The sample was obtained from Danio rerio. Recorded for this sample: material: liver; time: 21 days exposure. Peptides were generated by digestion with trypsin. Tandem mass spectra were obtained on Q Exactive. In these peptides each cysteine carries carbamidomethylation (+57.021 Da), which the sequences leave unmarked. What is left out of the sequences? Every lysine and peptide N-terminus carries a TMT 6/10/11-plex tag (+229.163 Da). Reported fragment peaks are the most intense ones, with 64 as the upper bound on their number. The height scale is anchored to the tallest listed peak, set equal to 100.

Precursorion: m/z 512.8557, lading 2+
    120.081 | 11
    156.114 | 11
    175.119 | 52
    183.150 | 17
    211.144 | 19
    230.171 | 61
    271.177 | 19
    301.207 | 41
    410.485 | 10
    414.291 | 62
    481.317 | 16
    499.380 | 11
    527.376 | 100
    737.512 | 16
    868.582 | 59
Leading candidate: ALLPILR 0.75; ALLPLLR 0.25
The I/L forms fit the peaks equally well.
Neutral mass: 1023.697 Da
Annotation for the leading candidate:
* 175.119 = y1
* 183.150 = int(LP-CO)
* 211.144 = int(LP)
* 230.171 = cleaved tag
* 271.177 = y2-NH3
* 301.207 = b1
* 414.291 = b2
* 481.317 = y4-NH3
* 499.380 = a3
* 527.376 = b3
* 737.512 = b5